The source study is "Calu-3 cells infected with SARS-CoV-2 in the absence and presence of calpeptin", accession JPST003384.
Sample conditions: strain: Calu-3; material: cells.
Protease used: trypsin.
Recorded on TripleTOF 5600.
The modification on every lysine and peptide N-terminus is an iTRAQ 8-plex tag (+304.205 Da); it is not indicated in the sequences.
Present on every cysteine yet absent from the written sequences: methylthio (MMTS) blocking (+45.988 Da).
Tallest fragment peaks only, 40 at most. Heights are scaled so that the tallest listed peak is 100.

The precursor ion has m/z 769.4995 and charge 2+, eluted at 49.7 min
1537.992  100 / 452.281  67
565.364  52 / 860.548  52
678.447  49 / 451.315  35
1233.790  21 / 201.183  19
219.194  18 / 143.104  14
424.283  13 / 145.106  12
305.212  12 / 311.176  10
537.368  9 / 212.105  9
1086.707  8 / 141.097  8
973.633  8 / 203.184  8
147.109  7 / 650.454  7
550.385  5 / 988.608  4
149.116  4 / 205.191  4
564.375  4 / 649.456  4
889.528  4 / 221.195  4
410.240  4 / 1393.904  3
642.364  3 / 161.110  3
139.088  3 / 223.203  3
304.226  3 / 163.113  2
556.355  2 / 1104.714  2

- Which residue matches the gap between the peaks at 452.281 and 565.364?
  The spacing of 113.083 matches leucine or isoleucine (L/I), whose residue mass is 113.084.

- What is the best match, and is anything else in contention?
  FIIPNVVK (secure, 99%)

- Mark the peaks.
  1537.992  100 [parent] / 452.281  67 [b1]
565.364  52 [b2] / 860.548  52 [y5]
678.447  49 [b3] / 451.315  35 [y1]
1233.790  21 [unknown] / 201.183  19 [unknown]
219.194  18 [unknown] / 143.104  14 [unknown]
424.283  13 [a1] / 145.106  12 [unknown]
305.212  12 [cleaved tag] / 311.176  10 [unknown]
537.368  9 [a2] / 212.105  9 [unknown]
1086.707  8 [y7] / 141.097  8 [unknown]
973.633  8 [y6] / 203.184  8 [unknown]
147.109  7 [unknown] / 650.454  7 [a3]
550.385  5 [y2] / 988.608  4 [b6]
149.116  4 [unknown] / 205.191  4 [unknown]
564.375  4 [unknown] / 649.456  4 [y3]
889.528  4 [unknown] / 221.195  4 [unknown]
410.240  4 [int. PNVV] / 1393.904  3 [unknown]
642.364  3 [unknown] / 161.110  3 [unknown]
139.088  3 [unknown] / 223.203  3 [unknown]
304.226  3 [unknown] / 163.113  2 [unknown]
556.355  2 [unknown] / 1104.714  2 [unknown]

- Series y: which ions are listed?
  y1, y2, y3, y5, y6 and y7.